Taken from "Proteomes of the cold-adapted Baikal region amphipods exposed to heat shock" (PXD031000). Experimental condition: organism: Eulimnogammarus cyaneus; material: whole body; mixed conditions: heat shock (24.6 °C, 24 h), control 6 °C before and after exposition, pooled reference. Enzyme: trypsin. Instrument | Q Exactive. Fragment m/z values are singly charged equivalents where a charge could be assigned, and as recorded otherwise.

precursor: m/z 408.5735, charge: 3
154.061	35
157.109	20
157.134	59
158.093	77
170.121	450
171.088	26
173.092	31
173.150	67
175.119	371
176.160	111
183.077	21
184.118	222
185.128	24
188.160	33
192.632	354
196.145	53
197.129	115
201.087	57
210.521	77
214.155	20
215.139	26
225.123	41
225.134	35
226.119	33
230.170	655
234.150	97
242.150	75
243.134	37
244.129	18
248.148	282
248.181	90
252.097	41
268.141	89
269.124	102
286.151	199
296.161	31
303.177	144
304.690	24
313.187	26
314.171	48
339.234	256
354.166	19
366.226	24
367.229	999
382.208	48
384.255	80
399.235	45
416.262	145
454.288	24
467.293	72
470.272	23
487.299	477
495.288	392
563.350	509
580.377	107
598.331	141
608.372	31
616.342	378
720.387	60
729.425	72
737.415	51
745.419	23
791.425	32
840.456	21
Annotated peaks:
ion	m/z
b1	367.229
cleaved tag	230.170
y4	487.299
b2	495.288
y5	616.342
y1	175.119
b2++	248.148
a1	339.234
b1++	184.118
y2-NH3	286.151
y3	416.262
y2	303.177
y5-H2O	598.331
a3	580.377
y1-NH3	158.093
internal QL	242.150
a2	467.293
y6	729.425
b4-NH3	720.387
internal AL-CO	157.134
internal EA	201.087
b4	737.415
internal LEA	314.171
y3-NH3	399.235
internal LE-H2O	225.123
internal LE	243.134
b5-NH3	791.425
internal EA-CO	173.092
internal LEA-H2O	296.161
b3	608.372
internal LE-CO	215.139
internal ALQ	313.187
internal AL	185.128
b3++	304.690
y4-NH3	470.272
internal EA-H2O	183.077
y7-NH3	840.456
y1-H2O	157.109
internal QL-CO	214.155
Ranked matches:
1. (+229.16)-HQLEALQR, probability 0.99
Precursor mass error: +0.1 ppm
Matched intensity: 69%
Bond coverage: 7 of 7
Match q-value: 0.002
Observed mass: 1222.699 Da
Order taken from the database: none